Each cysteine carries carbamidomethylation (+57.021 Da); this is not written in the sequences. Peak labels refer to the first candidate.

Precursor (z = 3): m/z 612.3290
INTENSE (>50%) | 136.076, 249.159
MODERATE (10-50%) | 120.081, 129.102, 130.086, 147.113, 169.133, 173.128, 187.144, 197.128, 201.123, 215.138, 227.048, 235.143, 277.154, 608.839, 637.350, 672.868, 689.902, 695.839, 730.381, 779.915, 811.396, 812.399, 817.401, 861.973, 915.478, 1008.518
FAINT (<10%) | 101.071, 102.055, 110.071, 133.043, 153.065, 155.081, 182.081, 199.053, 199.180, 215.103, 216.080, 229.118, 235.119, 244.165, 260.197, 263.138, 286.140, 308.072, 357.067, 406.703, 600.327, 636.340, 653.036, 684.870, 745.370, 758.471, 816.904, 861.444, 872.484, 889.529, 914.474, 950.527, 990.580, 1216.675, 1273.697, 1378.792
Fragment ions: y1 147.113 | y2 260.197 | y3++ 187.144 | y7 889.529 | y8 990.580 | y10 1216.675 | y10++ 608.839 | y11 1273.697 | y11++ 637.350 | y12++ 672.868 | y13++ 730.381 | y14++ 779.915 | y15++ 861.444 | b2 277.154 | y1-H2O 129.102 | y1-NH3 130.086 | y10-NH3++ 600.327 | a2 249.159 | internal GP 155.081 | internal VD 215.103 | internal YV-CO 235.143 | internal YV 263.138 | internal VDA 286.140 | immonium Q 101.071 | immonium E 102.055 | immonium Y 136.076
Likeliest peptide: LYVDAGPETMTQRLLK (prob. 0.99)
PTMs: none | Formula: C81H135N21O25S | Monoisotopic mass: 1833.9659 Da | Mass error: -0.4 ppm | Share of listed intensity explained: 50% | Bonds covered: 11 of 15 | Source protein: Adenylate kinase isoenzyme 1 (AK1, P00568) | Location: 116-131 | Taxon: Homo sapiens | Termini: one end was not made by the enzyme | Order taken from the database: P7-E8, M10-R13

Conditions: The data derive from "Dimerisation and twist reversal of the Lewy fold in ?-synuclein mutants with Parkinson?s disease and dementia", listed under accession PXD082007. The sample analysed here came from Homo sapiens. The digest was prepared with trypsin. Acquired with HCD fragmentation.